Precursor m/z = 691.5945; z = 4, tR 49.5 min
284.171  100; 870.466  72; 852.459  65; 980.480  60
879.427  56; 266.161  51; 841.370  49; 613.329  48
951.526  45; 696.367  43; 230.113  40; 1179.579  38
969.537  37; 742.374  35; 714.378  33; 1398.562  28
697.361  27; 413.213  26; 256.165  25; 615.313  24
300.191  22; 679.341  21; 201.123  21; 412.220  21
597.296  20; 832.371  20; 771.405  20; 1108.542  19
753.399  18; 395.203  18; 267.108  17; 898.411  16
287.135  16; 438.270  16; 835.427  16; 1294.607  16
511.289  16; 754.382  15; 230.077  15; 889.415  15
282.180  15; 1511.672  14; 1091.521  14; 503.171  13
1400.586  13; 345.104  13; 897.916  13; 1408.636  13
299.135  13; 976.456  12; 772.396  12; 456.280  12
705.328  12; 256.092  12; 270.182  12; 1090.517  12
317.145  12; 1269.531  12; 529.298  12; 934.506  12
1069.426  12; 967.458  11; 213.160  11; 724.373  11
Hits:
- GQTQSLVVGVLGTDNDAQTHESLEHK	confident
Modifications: none | Formula: C115H187N35O44 | Precursor mass error: +0.6 ppm | Share of listed intensity explained: 78% | Bonds covered: 16 of 25 | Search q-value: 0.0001 | From protein: Polyribonucleotide nucleotidyltransferase (pnp, O25812) | Location: 345-370 | Species: Helicobacter pylori | Neutral mass: 2762.349 Da | Order taken from the database: G1-T3, Q4-L6, V8-G9, G12-D14, S22-L23, H25-K26
Fragment ions:
  201.123 SL internal
  213.160 LV internal
  230.077 DN internal
  230.113 QT internal
  256.165 VVG internal
  266.161 y2-H2O
  267.108 HE internal
  270.182 GVL internal
  282.180 SLV-H2O internal
  284.171 y2
  287.135 b3
  299.135 TQS-H2O internal
  300.191 SLV internal
  317.145 TQS internal
  345.104 DND internal
  395.203 y3-H2O
  413.213 y3
  597.296 b6-H2O
  613.329 y5
  615.313 b6
  696.367 b7-H2O
  697.361 b7-NH3
  714.378 b7
  742.374 y6
  832.371 y15-H2O²⁺
  841.370 y15²⁺
  852.459 b9-H2O
  870.466 b9
  879.427 y7
  897.916 y16²⁺
  898.411 y16²⁺+i
  951.526 b10-H2O
  967.458 y18-NH3²⁺
  969.537 b10
  980.480 y8
  1090.517 y9-H2O
  1091.521 y9-NH3
  1108.542 y9
  1179.579 y10
  1294.607 y11
  1408.636 y12

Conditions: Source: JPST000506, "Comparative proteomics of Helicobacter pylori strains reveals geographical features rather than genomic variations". Sample details: organism: Helicobacter pylori. Proteins were subjected to digestion with trypsin.